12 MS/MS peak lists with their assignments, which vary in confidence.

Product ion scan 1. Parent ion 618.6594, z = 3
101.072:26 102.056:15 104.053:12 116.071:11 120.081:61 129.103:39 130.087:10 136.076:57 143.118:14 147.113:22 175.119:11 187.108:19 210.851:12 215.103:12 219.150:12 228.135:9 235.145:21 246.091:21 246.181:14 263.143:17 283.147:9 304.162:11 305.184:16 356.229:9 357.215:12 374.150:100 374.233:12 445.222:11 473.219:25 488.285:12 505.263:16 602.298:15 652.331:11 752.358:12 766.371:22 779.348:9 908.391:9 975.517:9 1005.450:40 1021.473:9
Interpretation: VYVKGELEGINFGE(+14.02)SAK
Match confidence: 40%
Peak labels: 147.113 = y1 | 305.184 = y3 | 505.263 = y5 | 652.331 = y6 | 766.371 = y7 | 263.143 = b2 | 975.517 = b9 | 129.103 = y1-18 | 130.087 = y1-17 | 235.145 = a2 | 102.056 = E immonium | 120.081 = F immonium | 136.076 = Y immonium

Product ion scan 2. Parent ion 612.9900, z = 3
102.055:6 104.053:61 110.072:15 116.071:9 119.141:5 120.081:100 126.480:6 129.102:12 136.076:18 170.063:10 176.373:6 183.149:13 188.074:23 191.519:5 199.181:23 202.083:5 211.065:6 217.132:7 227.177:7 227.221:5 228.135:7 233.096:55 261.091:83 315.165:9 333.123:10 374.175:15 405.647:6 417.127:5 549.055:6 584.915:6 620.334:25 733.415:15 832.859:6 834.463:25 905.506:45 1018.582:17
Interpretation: MEILNSMLATLSE(+14.02)SRK
Match confidence: 25%
Next best: MEILNSMLATLSESR(+14.02)K, probability 15%
Peak labels (top candidate): 620.334 = y5 | 733.415 = y6 | 834.463 = y7 | 905.506 = y8 | 1018.582 = y9 | 261.091 = b2 | 374.175 = b3 | 129.102 = y1-18 | 233.096 = a2 | 199.181 = int IL-28 | 202.083 = int NS | 227.177 = int IL | 228.135 = int LN | 315.165 = int LNS | 333.123 = int NSM | 102.055 = E immonium | 104.053 = M immonium

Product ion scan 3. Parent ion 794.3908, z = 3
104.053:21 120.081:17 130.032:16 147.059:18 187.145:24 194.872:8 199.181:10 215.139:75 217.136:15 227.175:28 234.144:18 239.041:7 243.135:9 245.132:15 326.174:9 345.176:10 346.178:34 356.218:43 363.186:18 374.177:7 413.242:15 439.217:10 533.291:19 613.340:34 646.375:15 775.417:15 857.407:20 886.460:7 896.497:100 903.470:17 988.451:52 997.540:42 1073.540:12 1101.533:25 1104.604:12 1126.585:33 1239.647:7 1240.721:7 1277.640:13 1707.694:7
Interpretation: LRGEESNGM[+15.9949]IC[+71.0371]SLQELGIESK as its M+1 isotope
Match confidence: 85%
Protein's organism: Bacillus subtilis
Peak labels: 234.144 = y2 | 363.186 = y3 | 533.291 = y5 | 646.375 = y6 | 775.417 = y7 | 903.470 = y8 | 1277.640 = y11 | 345.176 = y3-18 | 104.053 = M immonium

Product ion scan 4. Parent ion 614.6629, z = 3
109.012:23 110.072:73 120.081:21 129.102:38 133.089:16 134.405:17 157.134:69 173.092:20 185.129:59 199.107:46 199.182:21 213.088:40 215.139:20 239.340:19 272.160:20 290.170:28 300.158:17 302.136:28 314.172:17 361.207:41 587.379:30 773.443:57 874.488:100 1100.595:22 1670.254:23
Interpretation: LAETLVDPETGEILAE(+14.02)K
Match confidence: 90%
PTMs: methylation on E16
Formula: C81H136N18O30
Monoisotopic mass: 1840.9670 Da
Bond coverage: 8 of 16
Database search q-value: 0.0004
Protein's organism: Bacillus subtilis
Peak labels: 290.170 = y2 | 361.207 = y3 | 587.379 = y5 | 773.443 = y7 | 874.488 = y8 | 1100.595 = y10 | 185.129 = b2 | 314.172 = b3 | 129.102 = y1-18 | 272.160 = y2-18 | 157.134 = a2 | 213.088 = int DP | 215.139 = int TL | 300.158 = int GEI | 302.136 = int AET

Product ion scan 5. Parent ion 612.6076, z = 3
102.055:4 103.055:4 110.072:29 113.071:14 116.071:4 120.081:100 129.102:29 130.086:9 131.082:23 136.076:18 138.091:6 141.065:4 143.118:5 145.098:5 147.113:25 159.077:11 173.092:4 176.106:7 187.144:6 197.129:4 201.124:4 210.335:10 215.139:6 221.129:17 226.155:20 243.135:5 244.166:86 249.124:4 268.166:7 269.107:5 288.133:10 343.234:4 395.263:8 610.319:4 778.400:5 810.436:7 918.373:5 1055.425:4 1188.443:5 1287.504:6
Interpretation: GTFTMHMDHYE(+14.02)EVPK
Match confidence: 20%
Next best: GTFTMHMDHYEE(+14.02)VPK, probability 20%
Peak labels (top candidate): 147.113 = y1 | 244.166 = y2 | 343.234 = y3 | 778.400 = y6 | 159.077 = b2 | 129.102 = y1-18 | 130.086 = y1-17 | 226.155 = y2-18 | 141.065 = b2-18 | 288.133 = b3-18 | 131.082 = a2 | 197.129 = int VP | 221.129 = int TF-28 | 249.124 = int TF | 269.107 = int MH | 102.055 = E immonium | 110.072 = H immonium | 120.081 = F immonium | 136.076 = Y immonium

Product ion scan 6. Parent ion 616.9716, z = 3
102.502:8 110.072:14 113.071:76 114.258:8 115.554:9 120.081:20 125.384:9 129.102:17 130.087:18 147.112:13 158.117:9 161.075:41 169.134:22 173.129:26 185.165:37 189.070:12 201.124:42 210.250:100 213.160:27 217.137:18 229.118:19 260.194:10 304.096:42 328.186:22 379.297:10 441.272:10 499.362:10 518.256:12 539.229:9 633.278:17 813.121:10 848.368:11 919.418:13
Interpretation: GMDIVIVTTANTDE(+14.02)EAR
Match confidence: 20%
Next best: GMDIVIVTTANTDEE(+14.02)AR, probability 20%
Peak labels (top candidate): 518.256 = y4 | 633.278 = y5 | 848.368 = y7 | 919.418 = y8 | 189.070 = b2 | 304.096 = b3 | 161.075 = a2 | 328.186 = int DIV | 441.272 = int DIVI

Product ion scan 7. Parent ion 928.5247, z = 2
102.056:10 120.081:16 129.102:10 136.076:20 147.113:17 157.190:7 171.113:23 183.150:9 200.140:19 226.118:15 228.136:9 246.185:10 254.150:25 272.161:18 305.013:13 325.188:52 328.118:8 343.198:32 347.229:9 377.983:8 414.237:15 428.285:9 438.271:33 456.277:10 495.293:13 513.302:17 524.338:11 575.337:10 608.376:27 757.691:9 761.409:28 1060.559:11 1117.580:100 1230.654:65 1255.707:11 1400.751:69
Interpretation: unassigned

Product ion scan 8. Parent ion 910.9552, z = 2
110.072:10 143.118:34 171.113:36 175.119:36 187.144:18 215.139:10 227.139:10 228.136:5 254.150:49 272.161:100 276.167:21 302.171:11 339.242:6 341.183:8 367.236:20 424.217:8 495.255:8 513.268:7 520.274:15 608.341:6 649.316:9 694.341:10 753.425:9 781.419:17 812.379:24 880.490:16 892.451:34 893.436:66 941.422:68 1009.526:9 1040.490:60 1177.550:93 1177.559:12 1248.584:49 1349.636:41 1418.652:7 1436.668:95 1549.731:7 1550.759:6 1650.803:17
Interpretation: GITISTAHVEYETE(+14.02)TR
Match confidence: 85%
PTMs: methylation on E14
Formula: C78H125N21O29
Monoisotopic mass: 1819.8952 Da
Bond coverage: 13 of 15
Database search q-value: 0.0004
Protein's organism: Bacillus subtilis
Peak labels: 175.119 = y1 | 276.167 = y2 | 520.274 = y4 | 649.316 = y5 | 812.379 = y6 | 941.422 = y7 | 1040.490 = y8 | 1177.550 = y9 | 1248.584 = y10 | 1349.636 = y11 | 1436.668 = y12 | 1650.803 = y14 | 171.113 = b2 | 272.161 = b3 | 781.419 = b8 | 880.490 = b9 | 1009.526 = b10 | 1418.652 = y12-18 | 254.150 = b3-18 | 367.236 = b4-18 | 143.118 = a2 | 753.425 = a8 | 187.144 = int IT-28 | 215.139 = int IT | 302.171 = int TIS | 110.072 = H immonium

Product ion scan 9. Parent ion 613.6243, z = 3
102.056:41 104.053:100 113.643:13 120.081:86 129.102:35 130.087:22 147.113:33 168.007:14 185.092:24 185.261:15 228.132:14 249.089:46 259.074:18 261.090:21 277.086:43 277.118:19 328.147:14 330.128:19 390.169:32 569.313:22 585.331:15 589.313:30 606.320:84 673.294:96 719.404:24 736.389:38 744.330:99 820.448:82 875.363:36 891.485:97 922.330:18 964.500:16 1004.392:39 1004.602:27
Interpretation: ERTGNDAMEVFEQ(+0.98)ALK
Match confidence: 85%
PTMs: deamidation on Q13
Formula: C77H123N21O29S
Monoisotopic mass: 1837.8516 Da
Bond coverage: 7 of 15
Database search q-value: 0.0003
Protein's organism: Bacillus subtilis
Peak labels: 147.113 = y1 | 589.313 = y5 | 736.389 = y6 | 964.500 = y8 | 673.294 = b6 | 744.330 = b7 | 875.363 = b8 | 1004.392 = b9 | 129.102 = y1-18 | 130.087 = y1-17 | 328.147 = b6-18^2 | 102.056 = a1 | 261.090 = int ME | 277.118 = int FE | 330.128 = int EQ(+0.98)A | 104.053 = M immonium | 120.081 = F immonium

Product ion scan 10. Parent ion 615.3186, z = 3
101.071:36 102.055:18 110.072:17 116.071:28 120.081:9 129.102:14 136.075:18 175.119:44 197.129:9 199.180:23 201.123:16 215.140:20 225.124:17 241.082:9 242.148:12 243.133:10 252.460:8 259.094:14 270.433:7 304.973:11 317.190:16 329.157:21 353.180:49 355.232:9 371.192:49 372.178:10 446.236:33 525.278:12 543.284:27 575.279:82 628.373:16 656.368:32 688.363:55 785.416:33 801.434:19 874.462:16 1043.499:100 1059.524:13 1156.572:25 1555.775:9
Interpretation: RGDITIEE(+14.02)DLIEEAAR
Match confidence: 55%
Next best: RGDITIEED(+14.02)LIEEAAR, probability 35%
Protein's organism: Bacillus subtilis
Peak labels (top candidate): 175.119 = y1 | 317.190 = y3 | 446.236 = y4 | 575.279 = y5 | 688.363 = y6 | 801.434 = y7 | 1059.524 = y9 | 329.157 = b3 | 543.284 = b5 | 656.368 = b6 | 785.416 = b7 | 1043.499 = b9 | 1156.572 = b10 | 525.278 = b5-18 | 628.373 = a6 | 197.129 = int IT-18 | 215.140 = int IT | 225.124 = int IE-18 | 241.082 = int E(+14.02)D-18 | 243.133 = int IE | 259.094 = int E(+14.02)D | 372.178 = int E(+14.02)DL | 102.055 = E immonium

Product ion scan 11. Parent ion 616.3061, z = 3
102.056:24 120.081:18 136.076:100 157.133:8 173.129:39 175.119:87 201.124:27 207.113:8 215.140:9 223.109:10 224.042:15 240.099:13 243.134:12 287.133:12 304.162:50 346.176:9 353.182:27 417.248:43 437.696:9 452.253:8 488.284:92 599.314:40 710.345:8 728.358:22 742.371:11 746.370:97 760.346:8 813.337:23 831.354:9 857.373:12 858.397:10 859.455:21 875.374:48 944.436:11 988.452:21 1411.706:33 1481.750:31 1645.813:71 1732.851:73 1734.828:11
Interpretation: LSYATSLDLLEEAIER and an aluminium ion in place of three protons (+23.958 Da), position not fixed by the fragments
Match confidence: 90%
Protein's organism: Bacillus subtilis
Peak labels: 175.119 = y1 | 304.162 = y2 | 417.248 = y3 | 488.284 = y4 | 746.370 = y6 | 859.455 = y7 | 742.371 = y13^2 | 201.124 = b2 | 875.374 = b8 | 988.452 = b9 | 287.133 = y2-17 | 599.314 = y5-18 | 728.358 = y6-18 | 346.176 = b3-18 | 173.129 = a2 | 215.140 = int LE-28 | 243.134 = int LE | 102.056 = E immonium | 136.076 = Y immonium

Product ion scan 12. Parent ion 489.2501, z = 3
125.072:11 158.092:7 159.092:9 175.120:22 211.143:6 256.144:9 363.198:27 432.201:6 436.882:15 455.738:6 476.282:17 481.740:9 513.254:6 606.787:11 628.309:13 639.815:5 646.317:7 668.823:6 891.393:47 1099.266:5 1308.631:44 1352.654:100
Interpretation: IPWDVLEVISTR with a calcium ion in place of two protons (+37.947 Da) (unlocalised)
Match confidence: 90%
Protein's organism: Bacillus subtilis
Peak labels: 175.120 = y1 | 363.198 = y3 | 476.282 = y4 | 628.309 = y10^2 | 1352.654 = y11 | 211.143 = b2 | 891.393 = b7 | 158.092 = y1-17 | 159.092 = W immonium

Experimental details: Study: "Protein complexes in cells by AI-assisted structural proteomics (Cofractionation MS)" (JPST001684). Source species: Bacillus subtilis subsp. subtilis str. 168. Proteolysis was carried out with trypsin. Analysis was carried out on Q Exactive.